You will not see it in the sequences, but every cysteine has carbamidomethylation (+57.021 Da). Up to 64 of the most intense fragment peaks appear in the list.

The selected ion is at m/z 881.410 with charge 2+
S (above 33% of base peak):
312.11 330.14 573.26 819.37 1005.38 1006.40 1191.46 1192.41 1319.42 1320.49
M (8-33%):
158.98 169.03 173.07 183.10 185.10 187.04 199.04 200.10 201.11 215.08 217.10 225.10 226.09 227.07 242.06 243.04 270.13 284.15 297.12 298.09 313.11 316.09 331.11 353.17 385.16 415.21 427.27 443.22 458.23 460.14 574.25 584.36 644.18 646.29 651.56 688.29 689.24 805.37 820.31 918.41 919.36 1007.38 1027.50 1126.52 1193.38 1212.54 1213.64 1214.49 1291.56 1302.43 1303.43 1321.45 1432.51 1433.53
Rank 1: ISELQWSVMDQEMR[Label:13C(6)15N(4)]
ID confidence: confident
Modified residues: a heavy SILAC label on R14; Matched intensity: 64%; Bonds covered: 11 of 13; Taxon: Homo sapiens; Order not shown by the fragments: I1-S2, Q11-E12
Peak annotations:
ion	m/z
y1	185.10
y2	316.09
y4	573.26
y5	688.29
y6	819.37
y7	918.41
y8	1005.38
y9	1191.46
y10	1319.42
y11	1432.51
b2	201.11
b3	330.14
b4	443.22
y2-18	298.09
y3-18	427.27
b2-18	183.10
b3-18	312.11
a2	173.07
a4	415.21
immonium W	158.98
y4 M+1	574.25
y6 M+1	820.31
y7 M+1	919.36
y8 M+1	1006.40
y9 M+1	1192.41
y10 M+1	1320.49

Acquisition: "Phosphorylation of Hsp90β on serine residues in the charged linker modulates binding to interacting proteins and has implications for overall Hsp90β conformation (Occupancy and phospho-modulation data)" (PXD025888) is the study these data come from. Sample origin: Homo sapiens. Instrument | Orbitrap Fusion. Low-resolution MS/MS; allow 0.5 m/z on fragment masses.